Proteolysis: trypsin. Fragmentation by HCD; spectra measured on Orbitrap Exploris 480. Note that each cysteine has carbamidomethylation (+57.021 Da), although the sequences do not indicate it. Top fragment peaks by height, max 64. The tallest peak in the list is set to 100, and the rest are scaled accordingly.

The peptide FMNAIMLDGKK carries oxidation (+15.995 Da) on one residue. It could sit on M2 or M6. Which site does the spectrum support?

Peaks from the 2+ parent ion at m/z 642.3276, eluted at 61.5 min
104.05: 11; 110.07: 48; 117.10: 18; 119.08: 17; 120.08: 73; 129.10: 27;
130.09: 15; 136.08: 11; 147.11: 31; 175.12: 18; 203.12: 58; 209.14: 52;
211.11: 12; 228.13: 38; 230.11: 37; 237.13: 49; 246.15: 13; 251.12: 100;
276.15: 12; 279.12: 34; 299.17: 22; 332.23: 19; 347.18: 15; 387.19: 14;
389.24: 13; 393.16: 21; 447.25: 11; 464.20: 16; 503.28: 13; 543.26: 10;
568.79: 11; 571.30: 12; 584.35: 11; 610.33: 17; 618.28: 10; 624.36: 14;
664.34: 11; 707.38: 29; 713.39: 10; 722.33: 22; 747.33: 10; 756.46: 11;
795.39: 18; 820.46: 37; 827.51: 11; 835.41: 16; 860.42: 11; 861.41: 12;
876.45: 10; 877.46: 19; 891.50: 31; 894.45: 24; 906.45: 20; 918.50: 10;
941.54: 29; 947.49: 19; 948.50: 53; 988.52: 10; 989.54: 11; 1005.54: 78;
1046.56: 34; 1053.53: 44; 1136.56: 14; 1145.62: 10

M6 is the site: FMNAIM[+15.9949]LDGKK. Localization to M6 is in line with b2 at 279.12, y7 at 820.46 and y9 at 1005.54; localization to M2 is not.

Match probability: 99%
Peak assignments:
| m/z | ion |
|---|---|
| 251.12 | a2 |
| 1005.54 | y9 |
| 120.08 | immonium F |
| 820.46 | y7 |
| 279.12 | b2 |
| 147.11 | y1 |
| 891.50 | y8 |
| 707.38 | y6 |
| 941.54 | y9-CH4SO |
| 129.10 | y1-H2O |
| 299.17 | int. NAI |
| 393.16 | b3 |
| 332.23 | y3 |
| 610.33 | prec-CH4SO 2+ |
| 464.20 | b4 |
| 130.09 | y1-NH3 |
| 1136.56 | y10 |
| 503.28 | y9 2+ |
| 568.79 | y10 2+ |
| 756.46 | y7-CH4SO |
| 104.05 | immonium M |
| 447.25 | y4 |
| 988.52 | y9-NH3 |
Likely co-fragmented peptide: HVQVAEMVIEK/2 at m/z 641.85, with b2 237.13, y2 276.15, y3 389.24, b6 664.34, b8 894.45, y8 918.50, y9 1046.56, y10 1145.62